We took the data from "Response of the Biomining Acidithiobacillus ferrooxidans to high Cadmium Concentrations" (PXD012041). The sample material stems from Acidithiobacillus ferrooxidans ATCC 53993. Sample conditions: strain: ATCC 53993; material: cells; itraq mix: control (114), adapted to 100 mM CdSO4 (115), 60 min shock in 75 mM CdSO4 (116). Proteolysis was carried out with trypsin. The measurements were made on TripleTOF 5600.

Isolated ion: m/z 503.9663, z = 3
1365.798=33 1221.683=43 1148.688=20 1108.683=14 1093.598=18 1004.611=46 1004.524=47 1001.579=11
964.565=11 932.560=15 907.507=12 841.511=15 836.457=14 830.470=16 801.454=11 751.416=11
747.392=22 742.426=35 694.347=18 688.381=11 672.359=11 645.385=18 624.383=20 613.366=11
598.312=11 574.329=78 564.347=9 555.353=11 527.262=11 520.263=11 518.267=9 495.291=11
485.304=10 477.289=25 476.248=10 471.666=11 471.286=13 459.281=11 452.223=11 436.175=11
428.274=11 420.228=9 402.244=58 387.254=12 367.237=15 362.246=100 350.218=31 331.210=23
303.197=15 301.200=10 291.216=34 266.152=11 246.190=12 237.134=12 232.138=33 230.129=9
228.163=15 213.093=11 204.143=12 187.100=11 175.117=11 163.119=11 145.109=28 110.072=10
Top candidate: (itraq4)-SVAPLRPAPDAK(itraq4) - confident
Modified residues: an iTRAQ 4-plex tag on the N-terminus and an iTRAQ 4-plex tag on K12
Theoretical neutral mass: 1508.8918 Da
Precursor mass error: -9.8 ppm
Intensity explained: 32%
Bonds covered: 7 of 11
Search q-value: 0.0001
From protein: Cytidylate kinase (cmk, A0A2W1K665)
Species: Acidithiobacillus ferrooxidans
Neutral mass: 1508.877 Da
Order not fixed by the main ion series: P4-R6, P7-A8, P9-D10
Fragment ions: {"y2": 362.246, "y4": 574.329, "b3": 402.244, "y6": 742.426, "y1": 291.216, "b1": 232.138, "intact tag": 145.109, "b2": 331.210, "a1": 204.143}